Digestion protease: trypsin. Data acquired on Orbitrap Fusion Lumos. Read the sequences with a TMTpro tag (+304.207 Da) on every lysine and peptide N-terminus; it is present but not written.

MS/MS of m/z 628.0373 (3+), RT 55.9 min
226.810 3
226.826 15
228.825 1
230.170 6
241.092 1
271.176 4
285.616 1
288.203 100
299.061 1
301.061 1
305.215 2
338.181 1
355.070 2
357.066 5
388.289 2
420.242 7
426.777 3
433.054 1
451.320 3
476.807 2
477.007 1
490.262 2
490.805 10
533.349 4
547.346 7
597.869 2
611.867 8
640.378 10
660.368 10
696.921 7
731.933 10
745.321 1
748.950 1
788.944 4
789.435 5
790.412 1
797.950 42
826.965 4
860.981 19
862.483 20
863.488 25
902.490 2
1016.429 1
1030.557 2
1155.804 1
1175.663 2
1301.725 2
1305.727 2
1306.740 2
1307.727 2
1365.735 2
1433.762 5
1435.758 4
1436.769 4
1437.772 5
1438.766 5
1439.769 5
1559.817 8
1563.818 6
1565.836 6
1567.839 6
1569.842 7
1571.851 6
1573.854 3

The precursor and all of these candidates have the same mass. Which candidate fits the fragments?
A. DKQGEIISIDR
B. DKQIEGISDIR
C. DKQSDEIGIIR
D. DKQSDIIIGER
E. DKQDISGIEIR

B: DKQIEGISDIR.

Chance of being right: 99%
Fragment annotation: 271.18 -> y2-17, 288.20 -> y2, 305.22 -> whole tag, 420.24 -> b1, 426.78 -> b2^2, 490.26 -> y4, 490.81 -> b3^2, 547.35 -> b4^2, 611.87 -> b5^2, 640.38 -> b6^2, 660.37 -> y6, 696.92 -> b7^2, 731.93 -> y10^2, 788.94 -> b9-18^2, 789.44 -> b9-17^2, 797.95 -> b9^2, 902.49 -> y8, 1030.56 -> y9